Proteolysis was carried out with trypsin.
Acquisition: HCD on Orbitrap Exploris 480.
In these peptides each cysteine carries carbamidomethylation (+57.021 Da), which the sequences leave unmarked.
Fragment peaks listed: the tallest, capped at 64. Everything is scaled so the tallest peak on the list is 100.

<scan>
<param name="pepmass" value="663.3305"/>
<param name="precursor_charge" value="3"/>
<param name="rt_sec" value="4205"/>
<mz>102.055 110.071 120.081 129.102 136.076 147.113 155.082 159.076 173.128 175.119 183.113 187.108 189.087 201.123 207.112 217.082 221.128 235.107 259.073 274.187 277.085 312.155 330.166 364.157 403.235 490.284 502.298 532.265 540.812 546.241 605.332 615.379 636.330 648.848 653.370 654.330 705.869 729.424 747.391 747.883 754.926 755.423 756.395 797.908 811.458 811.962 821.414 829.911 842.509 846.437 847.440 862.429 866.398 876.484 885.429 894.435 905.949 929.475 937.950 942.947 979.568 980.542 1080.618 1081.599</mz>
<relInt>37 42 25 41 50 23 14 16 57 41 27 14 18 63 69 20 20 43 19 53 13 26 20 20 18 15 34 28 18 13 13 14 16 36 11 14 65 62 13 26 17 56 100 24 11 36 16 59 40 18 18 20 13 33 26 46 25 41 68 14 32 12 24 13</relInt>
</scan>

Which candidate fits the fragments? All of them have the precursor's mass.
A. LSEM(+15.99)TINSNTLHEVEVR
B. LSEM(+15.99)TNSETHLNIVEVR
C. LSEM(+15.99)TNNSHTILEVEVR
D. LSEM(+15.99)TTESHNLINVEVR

Choice B, LSEM(+15.99)TNSETHLNIVEVR. The b and y ions that match come to 11 for A, 19 for B, 12 for C and 13 for D.

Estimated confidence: near certain
Peak assignments: E immonium = 102.055; H immonium = 110.071; a2 = 173.128; y1 = 175.119; b2-H2O = 183.113; int. SE-CO = 189.087; b2 = 201.123; int. SE = 217.082; int. EM(+15.99)-H2O = 259.073; y2 = 274.187; int. EM(+15.99) = 277.085; b3-H2O = 312.155; b3 = 330.166; y8 2+ = 490.284; y4 = 502.298; y9 2+ = 540.812; y10 2+ = 605.332; y5 = 615.379; y11 2+ = 648.848; y12 2+ = 705.869; y6 = 729.424; y13-H2O 2+ = 747.391; y13-NH3 2+ = 747.883; y13 2+ = 756.395; y14-CH4SO 2+ = 797.908; y14 2+ = 829.911; y7 = 842.509; y15-CH4SO 2+ = 862.429; y15-H2O 2+ = 885.429; y15 2+ = 894.435; y16-CH4SO 2+ = 905.949; y16 2+ = 937.950; y8 = 979.568; y9 = 1080.618